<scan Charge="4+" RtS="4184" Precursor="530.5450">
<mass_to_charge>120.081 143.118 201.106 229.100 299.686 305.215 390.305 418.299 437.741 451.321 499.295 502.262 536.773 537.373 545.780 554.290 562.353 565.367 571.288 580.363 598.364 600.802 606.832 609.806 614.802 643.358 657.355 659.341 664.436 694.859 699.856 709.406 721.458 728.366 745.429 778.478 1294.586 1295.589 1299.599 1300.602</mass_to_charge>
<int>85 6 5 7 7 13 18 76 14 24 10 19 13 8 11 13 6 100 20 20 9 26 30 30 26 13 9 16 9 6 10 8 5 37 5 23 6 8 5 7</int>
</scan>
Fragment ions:
  451.321 y1 +K(+304.21)
  580.363 y2 +E
  709.406 y3 +E
  571.288 y7²⁺
  614.802 y8²⁺ +S
  699.856 y10²⁺ +GL
  728.366 y11²⁺ +G
  418.299 b1 +(+304.21)-I
  565.367 b2 +F
  664.436 b3 +V
  721.458 b4 +G
  778.478 b5 +G
  562.353 y2-H2O
  390.305 a1
  537.373 a2
  120.081 immonium F
  305.215 cleaved tag
Candidate: (+304.21)-IFVGGLSPDTPEEK(+304.21), carrying a sodium ion in place of a proton (+21.982 Da) at an undetermined site
Match probability: 0.90
Protein: Heterogeneous nuclear ribonucleoprotein D0 (HNRNPD, Q14103) | Protein positions: 184-197 | Observed mass: 2118.151 Da

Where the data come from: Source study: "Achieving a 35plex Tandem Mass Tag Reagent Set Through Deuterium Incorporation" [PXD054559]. The specimen is from Homo sapiens. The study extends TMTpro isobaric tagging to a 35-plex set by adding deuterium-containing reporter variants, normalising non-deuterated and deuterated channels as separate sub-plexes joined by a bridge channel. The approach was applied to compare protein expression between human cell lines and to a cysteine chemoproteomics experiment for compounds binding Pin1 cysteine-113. Sample details: material: cells. The peptides result from digestion with trypsin. Note that fragmentation was by HCD.